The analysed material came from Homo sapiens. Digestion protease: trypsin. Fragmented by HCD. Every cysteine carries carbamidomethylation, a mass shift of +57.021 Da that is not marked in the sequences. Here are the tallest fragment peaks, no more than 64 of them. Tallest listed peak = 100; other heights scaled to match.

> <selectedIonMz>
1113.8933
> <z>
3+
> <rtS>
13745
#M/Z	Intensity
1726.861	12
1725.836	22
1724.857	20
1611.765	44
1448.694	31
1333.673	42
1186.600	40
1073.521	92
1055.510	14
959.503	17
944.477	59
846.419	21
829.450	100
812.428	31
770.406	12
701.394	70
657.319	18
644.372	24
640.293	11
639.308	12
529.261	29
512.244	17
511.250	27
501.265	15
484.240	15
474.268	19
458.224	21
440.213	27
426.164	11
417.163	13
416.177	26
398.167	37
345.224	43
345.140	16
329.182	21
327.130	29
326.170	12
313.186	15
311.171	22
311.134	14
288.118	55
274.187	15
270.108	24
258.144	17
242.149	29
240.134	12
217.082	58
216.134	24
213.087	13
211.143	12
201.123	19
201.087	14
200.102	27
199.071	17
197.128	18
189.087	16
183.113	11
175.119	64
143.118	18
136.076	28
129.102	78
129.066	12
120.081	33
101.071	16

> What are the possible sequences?
AGISEAQLTDAETSKLIYDFIEDQGGLEAVR
Assignment confidence: 0.99
Alternatives: -

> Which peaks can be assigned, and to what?
101.071 [a2+] | 120.081 [Imm-F] | 129.066 [b2+] | 136.076 [Imm-Y] | 175.119 [y1+] | 183.113 [int. IS-H2O] | 189.087 [int. TS] | 199.071 [int. SE-H2O] | 200.102 [int. AQ] | 201.087 [int. EA] | 201.123 [int. IS] | 216.134 [int. SK] | 217.082 [int. SE] | 240.134 [int. GIS-H2O] | 242.149 [b3+] | 258.144 [int. GIS] | 270.108 [int. SEA-H2O] | 274.187 [y2+] | 288.118 [int. SEA] | 311.171 [b4-H2O+] | 313.186 [int. AQL] | 329.182 [b4+] | 345.224 [y3+] | 416.177 [int. SEAQ] | 417.163 [int. TDAE] | 426.164 [int. YDF] | 440.213 [b5-H2O+] | 458.224 [b5+] | 474.268 [y4+] | 501.265 [a6+] | 511.250 [b6-H2O+] | 529.261 [b6+] | 639.308 [b7-H2O+] | 640.293 [b7-NH3+] | 644.372 [y6+] | 657.319 [b7+] | 701.394 [y7+] | 770.406 [b8+] | 812.428 [y8-NH3+] | 829.450 [y8+] | 944.477 [y9+] | 1055.510 [y10-H2O+] | 1073.521 [y10+] | 1186.600 [y11+] | 1333.673 [y12+] | 1448.694 [y13+] | 1611.765 [y14+] | 1724.857 [y15+]

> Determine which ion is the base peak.
The peak at m/z 829.450 is assigned to y8+, which represents the last 8 residues (QGGLEAVR), charge 1+.